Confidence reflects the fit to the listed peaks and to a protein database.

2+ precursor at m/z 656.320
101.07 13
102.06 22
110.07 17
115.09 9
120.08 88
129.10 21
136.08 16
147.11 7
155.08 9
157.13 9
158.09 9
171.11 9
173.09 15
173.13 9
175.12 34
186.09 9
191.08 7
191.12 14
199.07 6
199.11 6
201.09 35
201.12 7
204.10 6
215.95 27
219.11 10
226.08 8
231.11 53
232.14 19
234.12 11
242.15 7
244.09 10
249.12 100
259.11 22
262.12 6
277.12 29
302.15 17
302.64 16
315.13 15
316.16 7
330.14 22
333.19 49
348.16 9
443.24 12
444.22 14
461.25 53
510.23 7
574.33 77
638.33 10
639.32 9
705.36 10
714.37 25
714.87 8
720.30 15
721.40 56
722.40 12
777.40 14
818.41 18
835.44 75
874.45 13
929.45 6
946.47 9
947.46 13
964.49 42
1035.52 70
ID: EFAENFLQTGR
Probability correct: 0.99
Mods: none
Chemical formula: C58H86N16O19
Share of listed intensity explained: 73%
Bond coverage: 9 of 10
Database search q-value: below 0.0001
Measured neutral mass: 1310.625 Da
Peak assignments: y1 = 175.12 | y2 = 232.14 | y3 = 333.19 | y4 = 461.25 | y5 = 574.33 | y6 = 721.40 | y7 = 835.44 | y8 = 964.49 | y9 = 1035.52 | b2 = 277.12 | b3 = 348.16 | y1-NH3 = 158.09 | y3-NH3 = 316.16 | y4-H2O = 443.24 | y4-NH3 = 444.22 | y7-NH3 = 818.41 | y8-H2O = 946.47 | y8-NH3 = 947.46 | b2-H2O = 259.11 | b3-H2O = 330.14 | b6-H2O = 720.30 | a1 = 102.06 | a2 = 249.12 | AE-CO internal = 173.09 | FA-CO internal = 191.12 | AE internal = 201.09 | FA internal = 219.11 | EN-H2O internal = 226.08 | NF-CO internal = 234.12 | LQ internal = 242.15 | EN internal = 244.09 | NF internal = 262.12 | AEN internal = 315.13 | imm(Q) = 101.07 | imm(F) = 120.08

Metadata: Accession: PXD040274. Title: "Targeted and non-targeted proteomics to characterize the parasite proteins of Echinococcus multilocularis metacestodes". The origin of the sample is Echinococcus multilocularis. The study characterises the proteome of in vitro grown Echinococcus multilocularis metacestodes, comparing vesicle tissue, vesicle fluid and conditioned culture medium, plus vesicle fluid from infected mice, and uses targeted proteomics to follow uptake of HA-tagged antigen B subunits. The sample: material: metacestode vesicle tissue; method: nanoLC C18, Q Exactive, data-dependent label-free. Protease used: trypsin. Fragment ions were generated by HCD.